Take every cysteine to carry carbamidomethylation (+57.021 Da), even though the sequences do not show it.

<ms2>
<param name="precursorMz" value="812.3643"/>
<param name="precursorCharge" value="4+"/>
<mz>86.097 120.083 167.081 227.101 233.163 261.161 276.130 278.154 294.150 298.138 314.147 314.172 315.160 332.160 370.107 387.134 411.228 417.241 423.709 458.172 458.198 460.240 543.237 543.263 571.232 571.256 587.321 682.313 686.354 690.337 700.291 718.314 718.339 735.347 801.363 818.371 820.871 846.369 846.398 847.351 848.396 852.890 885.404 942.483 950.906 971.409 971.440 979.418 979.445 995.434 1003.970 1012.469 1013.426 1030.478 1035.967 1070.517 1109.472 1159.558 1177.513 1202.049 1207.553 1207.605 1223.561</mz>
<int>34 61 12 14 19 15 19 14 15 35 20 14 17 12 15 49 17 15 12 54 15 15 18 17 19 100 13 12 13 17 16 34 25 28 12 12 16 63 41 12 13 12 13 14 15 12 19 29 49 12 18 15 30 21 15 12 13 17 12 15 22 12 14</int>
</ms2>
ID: FAGSNSHAMCILMGLRDHYNCTQFPYR [90%]
Modified residues: only the fixed ones; Mass error: -4.2 ppm; Matched intensity: 21%; Source protein: Protein BNIP5 (BNIP5, P0C671); Order not fixed by the main ion series: F1-G3, S4-I11, M13-G14, L15-Y19, C21-T22, Q23-R27
Explained peaks:
y7: 971.440
y8(2+): 543.237
y13(2+): 885.404
y15(2+): 979.445
y16(2+): 1035.967
b3: 276.130
b22(3+): 846.369
L/I immonium: 86.097
F immonium: 120.083

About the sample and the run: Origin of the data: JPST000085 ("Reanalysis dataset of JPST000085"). Organism(s): Homo sapiens. Sample details: strain: 585A1 induced pluripotent stem cell line; material: cells. The digesting enzyme was trypsin. Recorded on TripleTOF 5600.